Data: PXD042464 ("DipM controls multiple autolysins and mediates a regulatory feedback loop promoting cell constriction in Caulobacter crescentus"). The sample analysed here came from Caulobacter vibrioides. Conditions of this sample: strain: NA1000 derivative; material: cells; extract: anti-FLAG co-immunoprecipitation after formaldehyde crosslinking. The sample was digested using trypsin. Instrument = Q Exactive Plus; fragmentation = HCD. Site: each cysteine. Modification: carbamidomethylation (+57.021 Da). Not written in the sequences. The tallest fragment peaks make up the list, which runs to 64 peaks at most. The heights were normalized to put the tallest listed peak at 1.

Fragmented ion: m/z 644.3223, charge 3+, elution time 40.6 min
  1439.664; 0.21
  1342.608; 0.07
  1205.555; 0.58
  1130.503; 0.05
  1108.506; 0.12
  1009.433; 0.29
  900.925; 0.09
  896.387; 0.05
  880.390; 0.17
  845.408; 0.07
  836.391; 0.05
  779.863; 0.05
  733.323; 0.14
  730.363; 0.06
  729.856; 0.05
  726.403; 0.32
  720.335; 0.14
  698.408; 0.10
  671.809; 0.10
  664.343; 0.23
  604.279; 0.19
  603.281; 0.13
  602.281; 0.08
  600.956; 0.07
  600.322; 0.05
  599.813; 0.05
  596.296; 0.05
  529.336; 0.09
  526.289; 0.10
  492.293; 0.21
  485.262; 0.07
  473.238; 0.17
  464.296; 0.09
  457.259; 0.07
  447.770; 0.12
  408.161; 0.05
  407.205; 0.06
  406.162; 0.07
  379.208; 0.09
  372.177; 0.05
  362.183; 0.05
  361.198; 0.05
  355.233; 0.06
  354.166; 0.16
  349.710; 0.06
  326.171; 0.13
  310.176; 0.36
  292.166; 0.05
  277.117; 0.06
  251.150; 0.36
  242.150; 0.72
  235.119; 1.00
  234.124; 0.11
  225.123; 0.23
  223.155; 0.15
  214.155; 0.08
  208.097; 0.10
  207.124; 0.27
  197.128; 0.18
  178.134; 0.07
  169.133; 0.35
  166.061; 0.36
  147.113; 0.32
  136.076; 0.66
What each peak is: y1 +K 147.11, y2 +Y 310.18, y3 +Y 473.24, y4 +M 604.28, y5 +E 733.32, y6 +F 880.39, y7 +E 1009.43, y8 +V 1108.51, y9 +P 1205.56, y9++ 603.28, y10 +H 1342.61, y10++ 671.81, y11 +P 1439.66, y11++ 720.34, y13++ +LH 845.41, b2 +LQ 242.15, b3 +L 355.23, b4 +H 492.29, b6 +PH 726.40, b9++ +PVE 526.29, b11++ +FE 664.34, b12++ +M 729.86, y2-H2O 292.17, y12-H2O++ 779.86, y14-NH3++ 900.93, b2-NH3 225.12, a2 214.16, a4 464.30, a6 698.41, PV-CO internal 169.13, PV internal 197.13, HP-CO internal 207.12, LH-CO internal 223.16, HP internal 235.12, LH internal 251.15, EF internal 277.12, PVE internal 326.17, HPH internal 372.18, QLH internal 379.21, EFE internal 406.16, FEM internal 408.16, LHPH internal 485.26, PVEFE internal 602.28, immonium Y 136.08, b12++ isotope 730.36
Call: LQLHPHPVEFEMYYK, probability 99%
PTMs: none; Formula: C92H131N21O23S; Backbone bonds with an ion: 13 of 14; From protein: Glutamine synthetase (glnA, A0A0H3C9D7); Observed mass: 1929.945 Da